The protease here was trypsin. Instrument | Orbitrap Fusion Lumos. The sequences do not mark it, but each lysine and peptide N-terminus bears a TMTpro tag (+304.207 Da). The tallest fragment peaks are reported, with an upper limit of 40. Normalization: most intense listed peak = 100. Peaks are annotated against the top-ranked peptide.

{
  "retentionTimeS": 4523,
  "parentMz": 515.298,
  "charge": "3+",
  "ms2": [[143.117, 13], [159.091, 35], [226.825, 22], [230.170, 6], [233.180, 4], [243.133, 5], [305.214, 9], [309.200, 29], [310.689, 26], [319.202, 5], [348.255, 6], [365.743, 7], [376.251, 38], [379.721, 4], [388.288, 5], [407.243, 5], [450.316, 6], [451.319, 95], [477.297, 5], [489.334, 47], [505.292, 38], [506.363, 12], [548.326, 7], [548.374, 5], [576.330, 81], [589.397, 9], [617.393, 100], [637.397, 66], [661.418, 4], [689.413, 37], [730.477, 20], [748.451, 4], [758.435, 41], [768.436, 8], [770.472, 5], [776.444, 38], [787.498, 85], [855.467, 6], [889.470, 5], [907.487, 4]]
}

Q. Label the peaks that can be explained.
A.
ion	m/z
y1	451.32
y2	637.40
y2^2	319.20
y3	768.44
y4	855.47
b1	376.25
b2	505.29
b3	576.33
b4	689.41
b5	776.44
b6	907.49
y2-17^2	310.69
b5-18	758.44
b6-18	889.47
a1	348.26
a2	477.30
a4	661.42
a5	748.45
imm(W)	159.09
tag ion	305.21

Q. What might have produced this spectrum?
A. AEALSMWK
Estimated confidence: 0.99

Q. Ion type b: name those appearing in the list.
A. b1, b2, b3, b4, b5 and b6.

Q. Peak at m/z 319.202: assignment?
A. m/z 319.202 is assigned as y2^2, that is, the last 2 residues (WK), charge 2+.